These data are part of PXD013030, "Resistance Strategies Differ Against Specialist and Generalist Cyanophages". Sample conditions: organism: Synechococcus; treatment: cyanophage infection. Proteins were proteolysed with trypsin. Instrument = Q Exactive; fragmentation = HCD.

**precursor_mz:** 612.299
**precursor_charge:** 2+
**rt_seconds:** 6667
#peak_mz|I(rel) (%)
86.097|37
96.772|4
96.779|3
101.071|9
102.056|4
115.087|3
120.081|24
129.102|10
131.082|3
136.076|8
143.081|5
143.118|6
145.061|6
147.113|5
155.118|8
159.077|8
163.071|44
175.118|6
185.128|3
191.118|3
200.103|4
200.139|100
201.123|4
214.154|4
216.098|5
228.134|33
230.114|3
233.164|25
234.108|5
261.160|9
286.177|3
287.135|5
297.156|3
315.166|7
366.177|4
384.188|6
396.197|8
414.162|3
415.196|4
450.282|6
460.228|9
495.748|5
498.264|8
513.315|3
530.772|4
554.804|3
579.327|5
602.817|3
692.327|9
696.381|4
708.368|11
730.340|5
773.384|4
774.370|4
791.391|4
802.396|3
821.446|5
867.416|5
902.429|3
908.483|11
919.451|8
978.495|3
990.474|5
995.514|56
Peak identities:
163.071	y2 +SG
234.108	y3 +A
261.160	b2 +FL
692.327	b6
791.391	b7 +V
919.451	b8 +Q
145.061	y2-H2O
216.098	y3-H2O
287.135	y4-H2O
415.196	y5-H2O
773.384	b7-H2O
774.370	b7-NH3
902.429	b8-NH3
233.164	a2
230.114	internal AAS
297.156	internal LSN-H2O
315.166	internal LSN
86.097	immonium L/I
101.071	immonium Q
102.056	immonium E
120.081	immonium F
Rank 1: FLSNTEVQAASG (prob. 99%)
PTMs: none | Backbone bonds with an ion: 6 of 11 | Peptide ends: one end was not made by the enzyme